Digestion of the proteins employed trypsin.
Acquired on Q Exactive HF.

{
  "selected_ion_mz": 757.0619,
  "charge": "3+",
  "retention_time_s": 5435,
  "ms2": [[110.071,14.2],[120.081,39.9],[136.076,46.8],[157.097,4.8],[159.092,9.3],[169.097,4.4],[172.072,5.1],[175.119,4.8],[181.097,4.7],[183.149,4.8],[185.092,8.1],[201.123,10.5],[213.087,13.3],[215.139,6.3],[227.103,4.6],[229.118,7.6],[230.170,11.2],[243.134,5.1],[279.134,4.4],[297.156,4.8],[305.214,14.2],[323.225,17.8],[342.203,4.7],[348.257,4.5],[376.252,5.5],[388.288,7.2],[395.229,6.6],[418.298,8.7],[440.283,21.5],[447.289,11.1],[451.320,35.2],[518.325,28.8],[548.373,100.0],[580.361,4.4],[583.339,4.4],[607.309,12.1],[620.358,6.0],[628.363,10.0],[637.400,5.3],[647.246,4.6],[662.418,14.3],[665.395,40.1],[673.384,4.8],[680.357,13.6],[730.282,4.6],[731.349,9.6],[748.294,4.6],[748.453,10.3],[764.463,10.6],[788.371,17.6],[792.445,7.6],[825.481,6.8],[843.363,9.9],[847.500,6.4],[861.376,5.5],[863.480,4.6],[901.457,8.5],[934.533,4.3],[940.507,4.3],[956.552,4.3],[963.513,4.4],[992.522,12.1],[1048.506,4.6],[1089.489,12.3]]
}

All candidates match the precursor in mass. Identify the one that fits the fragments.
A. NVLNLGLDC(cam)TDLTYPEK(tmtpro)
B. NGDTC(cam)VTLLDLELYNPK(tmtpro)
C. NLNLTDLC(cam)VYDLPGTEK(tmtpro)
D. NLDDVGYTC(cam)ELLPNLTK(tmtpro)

Result: B, NGDTC(cam)VTLLDLELYNPK(tmtpro). Match counts for b and y ions: 2 for A, 9 for B, 2 for C and 1 for D.

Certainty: very high, 99%
Peaks accounted for:
136.076	imm(Y)
172.072	b2
305.214	intact tag
342.203	internal LLD
451.320	y1
548.373	y2
647.246	b6
662.418	y3
730.282	b7-H2O
748.294	b7
825.481	y4
843.363	b8-H2O
861.376	b8
1089.489	b10